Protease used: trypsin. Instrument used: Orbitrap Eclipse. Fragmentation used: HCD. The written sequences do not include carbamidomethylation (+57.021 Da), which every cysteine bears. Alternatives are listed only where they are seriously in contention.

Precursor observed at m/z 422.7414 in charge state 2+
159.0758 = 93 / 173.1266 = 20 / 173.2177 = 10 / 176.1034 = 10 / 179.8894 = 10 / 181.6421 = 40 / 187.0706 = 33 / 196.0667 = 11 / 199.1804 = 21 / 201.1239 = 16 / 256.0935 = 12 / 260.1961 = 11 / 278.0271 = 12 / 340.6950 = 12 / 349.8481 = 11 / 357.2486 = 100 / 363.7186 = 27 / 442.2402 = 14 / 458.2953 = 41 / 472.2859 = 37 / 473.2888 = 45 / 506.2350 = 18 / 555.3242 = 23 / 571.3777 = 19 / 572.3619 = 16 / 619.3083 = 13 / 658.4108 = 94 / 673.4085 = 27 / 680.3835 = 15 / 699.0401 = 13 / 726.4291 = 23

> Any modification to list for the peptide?
None to report.

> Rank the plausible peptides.
DASLTPLK
Confidence: very high, 99%

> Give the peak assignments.
159.0758 = a2+ | 173.1266 = int SL-CO | 187.0706 = b2+ | 201.1239 = int SL | 256.0935 = b3-H2O+ | 260.1961 = y2+ | 357.2486 = y3+ | 458.2953 = y4+ | 571.3777 = y5+ | 658.4108 = y6+

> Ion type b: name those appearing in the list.
b2.